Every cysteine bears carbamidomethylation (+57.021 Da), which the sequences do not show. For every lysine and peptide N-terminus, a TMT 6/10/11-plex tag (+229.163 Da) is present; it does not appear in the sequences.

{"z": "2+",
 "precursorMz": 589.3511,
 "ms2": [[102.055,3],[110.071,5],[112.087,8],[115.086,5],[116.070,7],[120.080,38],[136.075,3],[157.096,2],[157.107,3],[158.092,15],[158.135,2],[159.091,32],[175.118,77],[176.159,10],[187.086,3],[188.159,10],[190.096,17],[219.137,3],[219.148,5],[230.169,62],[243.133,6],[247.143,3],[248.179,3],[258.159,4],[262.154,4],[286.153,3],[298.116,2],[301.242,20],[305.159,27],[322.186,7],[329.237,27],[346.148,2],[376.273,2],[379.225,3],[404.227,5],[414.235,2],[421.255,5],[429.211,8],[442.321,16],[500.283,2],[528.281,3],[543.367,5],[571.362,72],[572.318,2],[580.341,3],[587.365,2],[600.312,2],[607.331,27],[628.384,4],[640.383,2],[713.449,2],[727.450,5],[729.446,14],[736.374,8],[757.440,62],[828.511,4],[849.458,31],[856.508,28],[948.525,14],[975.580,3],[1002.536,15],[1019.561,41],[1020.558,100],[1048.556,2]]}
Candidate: VLEWVFR, secure
PTMs: only the fixed ones
Theoretical neutral mass: 1176.6858 Da
Mass error: +1.6 ppm
Share of listed intensity explained: 69%
Bond coverage: 6 of 6
Organism: Nematostella vectensis
Precursor neutral mass: 1176.688 Da
Stretches of unproven order: none
Matched peaks: 102.055 = imm(E); 112.087 = imm(R-NH3); 120.080 = imm(F); 157.107 = y1-H2O+; 158.092 = y1-NH3+; 159.091 = imm(W); 175.118 = y1+; 219.148 = VF-CO internal; 230.169 = whole tag; 243.133 = LE internal; 247.143 = VF internal; 258.159 = WV-CO internal; 286.153 = WV internal; 301.242 = a1+; 305.159 = y2-NH3+; 322.186 = y2+; 329.237 = b1+; 404.227 = y3-NH3+; 421.255 = y3+; 429.211 = LEW internal; 442.321 = b2+; 528.281 = LEWV internal; 543.367 = a3+; 571.362 = b3+; 580.341 = parent-H2O++; 607.331 = y4+; 729.446 = a4+; 736.374 = y5+; 757.440 = b4+; 828.511 = a5+; 849.458 = y6+; 856.508 = b5+

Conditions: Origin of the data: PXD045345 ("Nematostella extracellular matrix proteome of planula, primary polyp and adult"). The specimen is from Nematostella vectensis. Sample conditions: material: decellularized mesoglea (extracellular matrix). Protein digestion was performed with trypsin. The mass spectrometer was Q Exactive.